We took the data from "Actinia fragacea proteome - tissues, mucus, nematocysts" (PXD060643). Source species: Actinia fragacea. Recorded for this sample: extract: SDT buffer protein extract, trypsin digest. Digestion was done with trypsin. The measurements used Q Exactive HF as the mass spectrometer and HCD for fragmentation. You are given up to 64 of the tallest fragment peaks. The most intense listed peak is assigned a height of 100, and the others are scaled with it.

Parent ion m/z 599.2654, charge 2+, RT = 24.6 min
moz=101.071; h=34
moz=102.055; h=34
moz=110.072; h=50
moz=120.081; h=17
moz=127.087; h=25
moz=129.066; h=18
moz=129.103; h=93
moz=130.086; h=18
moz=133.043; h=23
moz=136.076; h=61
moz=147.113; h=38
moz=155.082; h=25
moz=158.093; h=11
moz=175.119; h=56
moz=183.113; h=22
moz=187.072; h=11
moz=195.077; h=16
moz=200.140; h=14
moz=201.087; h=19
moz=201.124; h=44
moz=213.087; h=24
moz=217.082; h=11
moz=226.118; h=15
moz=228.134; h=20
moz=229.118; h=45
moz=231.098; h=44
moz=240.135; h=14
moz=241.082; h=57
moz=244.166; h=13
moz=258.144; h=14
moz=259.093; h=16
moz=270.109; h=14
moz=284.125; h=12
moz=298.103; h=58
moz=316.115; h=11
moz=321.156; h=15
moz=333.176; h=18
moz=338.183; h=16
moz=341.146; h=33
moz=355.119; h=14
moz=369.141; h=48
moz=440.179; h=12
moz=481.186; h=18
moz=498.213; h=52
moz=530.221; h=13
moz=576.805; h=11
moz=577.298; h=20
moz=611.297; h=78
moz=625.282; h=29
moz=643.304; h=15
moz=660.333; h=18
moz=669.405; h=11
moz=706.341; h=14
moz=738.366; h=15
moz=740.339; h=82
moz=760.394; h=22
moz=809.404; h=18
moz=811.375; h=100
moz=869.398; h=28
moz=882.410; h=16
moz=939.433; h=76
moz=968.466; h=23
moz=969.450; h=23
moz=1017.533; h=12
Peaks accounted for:
- 175.119: y1 +R
- 338.183: y2 +Y
- 498.213: y3 +C[+57.0215]
- 611.297: y4 +I
- 740.339: y5 +E
- 811.375: y6 +A
- 882.410: y7 +A
- 939.433: y8 +G
- 259.093: b2 +EE
- 316.115: b3 +G
- 158.093: y1-17
- 321.156: y2-17
- 481.186: y3-17
- 241.082: b2-18
- 298.103: b3-18
- 369.141: b4-18
- 440.179: b5-18
- 102.055: a1
- 231.098: a2
- 101.071: internal-GA-28
- 129.066: internal-GA
- 187.072: internal-EG
- 201.087: internal-AE
- 133.043: immonium C(cam)
- 136.076: immonium Y
Suggested sequence: EEGAAEIC[+57.0215]YR (0.99)
Molecular formula: C49H76N14O19S; Calculated monoisotopic mass: 1196.5132 Da; Mass error: +2.6 ppm; Intensity explained: 52%; From protein: Deoxynucleoside triphosphate triphosphohydrolase SAMHD1-like (LOC116299487, A0A6P8I7M4); Order not shown by the fragments: none